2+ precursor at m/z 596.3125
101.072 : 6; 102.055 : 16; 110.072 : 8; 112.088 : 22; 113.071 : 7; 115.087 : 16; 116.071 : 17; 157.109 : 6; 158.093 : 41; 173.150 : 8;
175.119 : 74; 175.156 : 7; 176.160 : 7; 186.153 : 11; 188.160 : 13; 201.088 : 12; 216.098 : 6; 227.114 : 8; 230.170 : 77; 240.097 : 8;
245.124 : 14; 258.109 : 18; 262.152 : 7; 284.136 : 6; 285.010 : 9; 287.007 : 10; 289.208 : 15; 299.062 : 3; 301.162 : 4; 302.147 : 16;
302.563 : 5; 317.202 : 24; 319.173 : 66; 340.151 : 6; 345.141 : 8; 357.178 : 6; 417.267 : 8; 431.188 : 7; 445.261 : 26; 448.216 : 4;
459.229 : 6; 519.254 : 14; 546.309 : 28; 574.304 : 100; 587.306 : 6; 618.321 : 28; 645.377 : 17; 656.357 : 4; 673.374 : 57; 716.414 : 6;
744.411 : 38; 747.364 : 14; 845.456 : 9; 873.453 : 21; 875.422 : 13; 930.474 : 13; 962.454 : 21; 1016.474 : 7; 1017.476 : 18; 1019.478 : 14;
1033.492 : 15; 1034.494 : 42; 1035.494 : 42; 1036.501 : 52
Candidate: [+229.1629]-SQEVAEGSR [0.99]
Mods: a TMT 6/10/11-plex tag on the N-terminus
Mass error: +0.9 ppm
Bonds covered: 8 of 8
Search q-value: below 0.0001
Protein: Palladin (Palld, Q9ET54)
Position in protein: 286-294
Species: Mus musculus
Measured neutral mass: 1190.610 Da
Identified fragments: 101.072 = imm Q; 102.055 = imm E; 112.088 = imm R-NH3; 157.109 = y1-H2O; 158.093 = y1-NH3; 175.119 = y1; 201.088 = int. AE; 216.098 = y4-NH3^2; 230.170 = whole tag; 240.097 = int. QE-H2O; 245.124 = y2-NH3; 258.109 = int. QE; 262.152 = y2; 289.208 = a1; 301.162 = y3-H2O; 302.147 = y3-NH3; 317.202 = b1; 319.173 = y3; 345.141 = int. AEGS; 357.178 = int. QEV; 417.267 = a2; 431.188 = y4-NH3; 445.261 = b2; 448.216 = y4; 519.254 = y5; 546.309 = a3; 574.304 = b3; 587.306 = p-H2O^2; 618.321 = y6; 645.377 = a4; 673.374 = b4; 716.414 = a5; 744.411 = b5; 747.364 = y7; 845.456 = a6; 873.453 = b6; 875.422 = y8; 930.474 = b7

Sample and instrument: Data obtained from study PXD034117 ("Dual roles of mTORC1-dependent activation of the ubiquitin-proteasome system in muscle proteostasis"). This one is from Mus musculus. Recorded for this sample: material: skeletal muscle. Protease: trypsin. Mass spectrometer: Q Exactive HF.